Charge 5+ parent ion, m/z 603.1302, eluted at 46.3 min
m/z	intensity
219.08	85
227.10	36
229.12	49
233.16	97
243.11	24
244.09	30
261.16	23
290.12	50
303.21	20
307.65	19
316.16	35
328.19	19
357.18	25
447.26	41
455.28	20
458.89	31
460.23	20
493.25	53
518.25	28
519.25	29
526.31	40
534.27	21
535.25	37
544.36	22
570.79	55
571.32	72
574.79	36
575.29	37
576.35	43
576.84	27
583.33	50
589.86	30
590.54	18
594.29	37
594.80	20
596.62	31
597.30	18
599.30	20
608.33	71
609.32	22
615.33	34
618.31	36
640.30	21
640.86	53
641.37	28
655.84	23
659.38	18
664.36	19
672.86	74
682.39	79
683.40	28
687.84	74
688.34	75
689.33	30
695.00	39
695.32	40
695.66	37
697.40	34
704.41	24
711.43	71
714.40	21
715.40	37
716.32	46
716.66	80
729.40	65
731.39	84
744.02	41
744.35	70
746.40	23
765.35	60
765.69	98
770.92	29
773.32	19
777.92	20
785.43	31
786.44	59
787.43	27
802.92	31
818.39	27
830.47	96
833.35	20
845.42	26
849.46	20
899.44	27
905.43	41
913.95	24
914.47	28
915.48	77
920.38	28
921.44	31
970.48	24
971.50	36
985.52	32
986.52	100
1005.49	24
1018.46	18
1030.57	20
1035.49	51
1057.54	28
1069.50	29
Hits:
  RANIAGKPVVTATQM(ox)LESM(ox)IKNPRPTR (90%)
Chemical formula: C127H223N41O39S2; Theoretical neutral mass: 3010.6168 Da; Mass error: -0.7 ppm; Intensity explained: 16%; Bond coverage: 9 of 26; Source protein: Pyruvate kinase (Esi_0349_0012, D7FYR2); Organism: Ectocarpus siliculosus; Neutral mass: 3010.615 Da; Order taken from the database: R1-I4, P8-A12, T13-Q14, S18-R27
Assignments: y11++ (672.86) | b7+ (711.43) | y10++ (608.33) | y12++ (729.40) | y11-CH4SO++ (640.86) | b6+ (583.33) | b5+ (526.31) | y12-CH4SO++ (697.40) | y13++ (802.92) | b12++ (589.86) | y13-CH4SO++ (770.92) | b14++ (704.41) | b15++ (777.92) | b4+ (455.28)

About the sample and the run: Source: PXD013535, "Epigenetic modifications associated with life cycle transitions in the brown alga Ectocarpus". Organism: Ectocarpus siliculosus. Sample details: strain: Ec32; material: histones from isolated nuclei; extract: acid-extracted histones, SDS-PAGE gel band, protease digest. Proteins were subjected to digestion with trypsin. The peptide ions were fragmented by HCD; the mass spectrometer was Q Exactive HF-X.